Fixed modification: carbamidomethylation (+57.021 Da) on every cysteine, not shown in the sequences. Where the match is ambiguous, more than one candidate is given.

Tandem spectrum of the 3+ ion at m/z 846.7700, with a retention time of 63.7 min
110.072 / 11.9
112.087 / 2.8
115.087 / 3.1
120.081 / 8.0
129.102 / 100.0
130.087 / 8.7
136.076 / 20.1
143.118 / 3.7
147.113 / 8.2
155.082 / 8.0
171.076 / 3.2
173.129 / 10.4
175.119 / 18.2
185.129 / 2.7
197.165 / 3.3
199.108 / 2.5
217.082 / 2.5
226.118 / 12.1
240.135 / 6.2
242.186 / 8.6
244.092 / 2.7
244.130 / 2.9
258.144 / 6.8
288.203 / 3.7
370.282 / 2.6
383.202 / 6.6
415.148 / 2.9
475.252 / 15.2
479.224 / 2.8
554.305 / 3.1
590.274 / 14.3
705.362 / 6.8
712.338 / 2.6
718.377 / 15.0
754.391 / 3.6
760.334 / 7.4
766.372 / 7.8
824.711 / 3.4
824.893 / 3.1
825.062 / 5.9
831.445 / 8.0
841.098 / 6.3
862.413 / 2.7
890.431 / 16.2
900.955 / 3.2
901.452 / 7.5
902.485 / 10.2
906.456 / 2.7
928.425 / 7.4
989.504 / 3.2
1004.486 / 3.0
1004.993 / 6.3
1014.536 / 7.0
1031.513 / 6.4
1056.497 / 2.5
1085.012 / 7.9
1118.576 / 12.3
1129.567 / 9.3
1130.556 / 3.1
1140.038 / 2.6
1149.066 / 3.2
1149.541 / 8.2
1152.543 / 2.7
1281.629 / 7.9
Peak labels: 129.102: y1-H2O+ | 130.087: y1-NH3+ | 136.076: imm(Y) | 147.113: y1+ | 242.186: b2+ | 258.144: y2-H2O+ | 370.282: b3+ | 475.252: y4+ | 590.274: y5+ | 705.362: y12++ | 718.377: y6+ | 754.391: b13++ | 766.372: y20+++ | 831.445: y7+ | 841.098: p-NH3+++ | 901.452: b8+ | 902.485: y8+ | 1014.536: b9+ | 1056.497: y18++ | 1085.012: y19++ | 1118.576: y10+ | 1129.567: b10+ | 1140.038: y20-H2O++ | 1149.066: y20++ | 1281.629: y11+
Matches:
1) KLKGTEDELDKYSEALKDAQEK (high)
PTMs: none | Formula: C109H180N28O41 | Explained intensity: 59% | Cleavages seen: 15 of 21 | Measured neutral mass: 2537.288 Da | Order not fixed by the main ion series: K1-L2, T5-E8, A19-E21

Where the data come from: organism=Homo sapiens. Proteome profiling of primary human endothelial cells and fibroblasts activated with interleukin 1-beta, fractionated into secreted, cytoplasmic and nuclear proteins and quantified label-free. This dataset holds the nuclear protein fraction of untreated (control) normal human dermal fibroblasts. Conditions of this sample: material: primary fibroblasts; treatment: untreated control; extract: nuclear protein fraction; method: LC-MS/MS Q Exactive, data-dependent, label-free. Peptides were produced with trypsin as the protease. Fragmented using HCD.